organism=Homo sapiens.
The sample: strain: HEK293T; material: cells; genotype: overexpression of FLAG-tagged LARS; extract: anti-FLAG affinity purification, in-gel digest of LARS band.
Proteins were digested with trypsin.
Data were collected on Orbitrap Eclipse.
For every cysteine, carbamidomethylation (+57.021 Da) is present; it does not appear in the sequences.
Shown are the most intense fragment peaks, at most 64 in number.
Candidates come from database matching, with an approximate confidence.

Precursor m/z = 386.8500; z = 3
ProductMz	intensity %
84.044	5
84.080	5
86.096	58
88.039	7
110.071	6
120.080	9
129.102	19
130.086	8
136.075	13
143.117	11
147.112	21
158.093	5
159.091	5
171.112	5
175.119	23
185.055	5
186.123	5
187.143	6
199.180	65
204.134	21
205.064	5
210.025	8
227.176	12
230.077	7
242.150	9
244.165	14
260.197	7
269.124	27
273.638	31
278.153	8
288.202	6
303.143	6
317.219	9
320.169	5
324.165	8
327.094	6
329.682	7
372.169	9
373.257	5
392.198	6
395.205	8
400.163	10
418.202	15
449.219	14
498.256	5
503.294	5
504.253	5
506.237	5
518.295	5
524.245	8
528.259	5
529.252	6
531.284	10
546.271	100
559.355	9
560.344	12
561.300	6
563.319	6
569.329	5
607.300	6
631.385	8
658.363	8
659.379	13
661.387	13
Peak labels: y1 175.12, imm(Y) 136.08, y4 524.25, y3 395.21, b2-NH3 303.14, b2 320.17, y4-H2O 506.24, imm(E-H2O) 84.04, b4 504.25, y1-NH3 158.09
Putative peptide: YRPSMEGYR (85%); alternatively AVMFPM(ox)STMK (10%)
Modified residues: none
Elemental formula: C50H75N15O15S
Intensity explained: 11%
Bond coverage: 5 of 8
Residues the ladder does not order: Y1-R2, P3-S4, G7-Y8